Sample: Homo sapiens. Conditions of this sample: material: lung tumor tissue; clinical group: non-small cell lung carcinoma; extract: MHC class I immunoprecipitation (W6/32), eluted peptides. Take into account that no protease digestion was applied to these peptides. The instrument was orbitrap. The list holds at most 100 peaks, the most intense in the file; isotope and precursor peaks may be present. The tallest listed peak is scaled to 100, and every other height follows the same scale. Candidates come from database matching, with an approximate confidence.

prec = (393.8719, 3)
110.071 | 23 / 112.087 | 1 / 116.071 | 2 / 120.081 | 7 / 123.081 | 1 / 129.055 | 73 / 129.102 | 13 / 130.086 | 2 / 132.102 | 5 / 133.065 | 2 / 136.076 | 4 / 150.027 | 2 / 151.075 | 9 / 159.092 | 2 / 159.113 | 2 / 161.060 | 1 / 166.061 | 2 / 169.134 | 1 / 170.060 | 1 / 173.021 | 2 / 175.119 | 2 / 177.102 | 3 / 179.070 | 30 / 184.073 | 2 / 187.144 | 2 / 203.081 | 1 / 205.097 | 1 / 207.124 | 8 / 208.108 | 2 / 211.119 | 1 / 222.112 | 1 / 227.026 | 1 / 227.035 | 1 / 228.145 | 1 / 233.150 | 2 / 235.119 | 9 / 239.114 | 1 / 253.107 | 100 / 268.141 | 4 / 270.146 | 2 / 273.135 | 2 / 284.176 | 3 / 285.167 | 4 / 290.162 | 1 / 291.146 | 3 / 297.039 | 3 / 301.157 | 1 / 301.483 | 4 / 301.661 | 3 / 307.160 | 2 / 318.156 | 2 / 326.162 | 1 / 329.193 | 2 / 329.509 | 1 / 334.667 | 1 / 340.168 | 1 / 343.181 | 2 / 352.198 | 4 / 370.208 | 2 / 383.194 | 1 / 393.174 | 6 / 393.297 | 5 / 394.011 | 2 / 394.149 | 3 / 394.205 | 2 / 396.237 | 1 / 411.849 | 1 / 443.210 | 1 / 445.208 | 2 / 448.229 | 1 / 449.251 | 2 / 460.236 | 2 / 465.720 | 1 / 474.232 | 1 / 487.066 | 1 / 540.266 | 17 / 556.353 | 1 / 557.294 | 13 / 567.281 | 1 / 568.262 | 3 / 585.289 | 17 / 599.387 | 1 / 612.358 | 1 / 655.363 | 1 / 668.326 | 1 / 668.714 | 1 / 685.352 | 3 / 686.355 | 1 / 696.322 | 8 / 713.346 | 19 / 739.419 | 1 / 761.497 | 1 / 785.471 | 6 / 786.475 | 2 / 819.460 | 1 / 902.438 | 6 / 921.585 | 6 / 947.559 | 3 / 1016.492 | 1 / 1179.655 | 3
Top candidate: QRYHQPHTL
Probability correct: 0.99
PTMs: none | Formula: C52H78N18O14 | Calculated monoisotopic mass: 1178.5945 Da | Precursor mass error: -0.5 ppm | Explained intensity: 23% | Bonds covered: 7 of 8 | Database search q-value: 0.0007 | Source protein: Apoptotic protease-activating factor 1 (APAF1, O14727) | Taxon: Homo sapiens | Stretches of unproven order: Q1-R2
Fragment annotation: 110.071 is Imm-H | 112.087 is Imm-R-17 | 132.102 is y1 | 136.076 is Imm-Y | 233.150 is y2 | 268.141 is b2-17 | 285.167 is b2 | 352.198 is y3-18 | 370.208 is y3 | 448.229 is b3 | 449.251 is y4-18 | 465.720 is b7-17(2+) | 474.232 is b7(2+) | 557.294 is a4 | 567.281 is b4-18 | 568.262 is b4-17 | 585.289 is b4 | 685.352 is a5 | 686.355 is a5 iso1 | 696.322 is b5-17 | 713.346 is b5